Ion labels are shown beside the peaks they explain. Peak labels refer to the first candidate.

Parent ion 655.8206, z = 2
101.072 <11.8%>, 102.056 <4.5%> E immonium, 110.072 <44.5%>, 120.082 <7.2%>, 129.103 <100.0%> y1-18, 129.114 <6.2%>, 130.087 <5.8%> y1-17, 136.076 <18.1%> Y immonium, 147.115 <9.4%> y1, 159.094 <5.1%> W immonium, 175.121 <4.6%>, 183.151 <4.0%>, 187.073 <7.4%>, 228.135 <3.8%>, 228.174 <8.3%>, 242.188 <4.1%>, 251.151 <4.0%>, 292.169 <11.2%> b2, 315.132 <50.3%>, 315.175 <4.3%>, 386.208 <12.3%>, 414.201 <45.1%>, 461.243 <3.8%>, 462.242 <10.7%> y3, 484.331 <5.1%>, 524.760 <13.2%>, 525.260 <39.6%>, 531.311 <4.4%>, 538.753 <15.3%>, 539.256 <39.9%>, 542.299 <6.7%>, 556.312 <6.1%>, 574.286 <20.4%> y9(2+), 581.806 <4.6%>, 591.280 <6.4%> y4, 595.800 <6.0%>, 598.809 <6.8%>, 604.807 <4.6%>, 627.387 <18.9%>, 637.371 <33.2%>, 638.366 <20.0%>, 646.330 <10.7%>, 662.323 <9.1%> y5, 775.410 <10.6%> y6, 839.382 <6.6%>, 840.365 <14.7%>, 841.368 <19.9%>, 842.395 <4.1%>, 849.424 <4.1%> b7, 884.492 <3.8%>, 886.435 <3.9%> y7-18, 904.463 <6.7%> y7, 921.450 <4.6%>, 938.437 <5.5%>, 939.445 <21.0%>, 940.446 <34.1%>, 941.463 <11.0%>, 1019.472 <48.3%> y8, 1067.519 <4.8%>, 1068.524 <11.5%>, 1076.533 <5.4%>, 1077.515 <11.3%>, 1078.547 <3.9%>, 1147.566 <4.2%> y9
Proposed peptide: YKDELAEWEK, very high
PTMs: none
Monoisotopic mass: 1309.6190 Da
Intensity explained: 31%
Bonds covered: 8 of 9
Measured neutral mass: 1309.627 Da
Specificity: one end was not made by the enzyme
Order taken from the database: W8-E9

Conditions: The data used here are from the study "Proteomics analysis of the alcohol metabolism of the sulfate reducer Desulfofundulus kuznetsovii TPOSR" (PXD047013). Organism of origin: Desulfofundulus sp. TPOSR. Sample details: strain: TPOSR (DSM 110707); genome: GCF_011393055.1; material: cells; treatment: methanol (20 mM) as electron donor; time: mid-exponential phase. Digested with trypsin. Instrument = Orbitrap Exploris 480; fragmentation = HCD.